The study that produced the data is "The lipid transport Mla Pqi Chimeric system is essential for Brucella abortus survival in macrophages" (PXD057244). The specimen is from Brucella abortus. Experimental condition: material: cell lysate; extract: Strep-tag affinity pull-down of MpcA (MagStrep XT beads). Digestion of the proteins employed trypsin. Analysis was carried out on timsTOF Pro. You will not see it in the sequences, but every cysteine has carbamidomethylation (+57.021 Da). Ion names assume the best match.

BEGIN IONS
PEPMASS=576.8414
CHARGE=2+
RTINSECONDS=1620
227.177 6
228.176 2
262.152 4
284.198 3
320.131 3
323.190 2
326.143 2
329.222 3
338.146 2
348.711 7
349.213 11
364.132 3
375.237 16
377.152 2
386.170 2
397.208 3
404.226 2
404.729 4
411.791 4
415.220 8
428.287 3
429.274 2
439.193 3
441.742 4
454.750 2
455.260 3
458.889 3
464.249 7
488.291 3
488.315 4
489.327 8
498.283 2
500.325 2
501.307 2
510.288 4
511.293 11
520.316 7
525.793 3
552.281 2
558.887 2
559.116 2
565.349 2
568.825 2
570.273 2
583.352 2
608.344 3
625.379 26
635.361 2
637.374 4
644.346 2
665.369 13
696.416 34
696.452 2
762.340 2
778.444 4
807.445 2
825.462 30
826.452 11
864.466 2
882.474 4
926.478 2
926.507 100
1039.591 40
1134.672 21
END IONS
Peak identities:
y2 +SR: 262.152
y3 +L: 375.237
y4 +I: 488.315
y5 +H: 625.379
y6 +A: 696.416
y6^2+: 348.711
y7 +E: 825.462
y8 +T: 926.507
y9 +L: 1039.591
b2 +LL: 227.177
b6: 665.369
b7 +I: 778.444
y5-NH3: 608.344
y7-H2O: 807.445
y7-H2O^2+: 404.226
y8-H2O^2+: 454.750
y9-H2O^2+: 511.293
b5-H2O: 510.288
internal EAH: 338.146
internal LTEA: 415.220
internal TEAH: 439.193
Assignment: LLTEAHILSR
P(correct): 0.99
Precursor mass error: +1.7 ppm
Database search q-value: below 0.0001
Taxon: Brucella abortus
Measured neutral mass: 1151.668 Da
Stretches of unproven order: S9-R10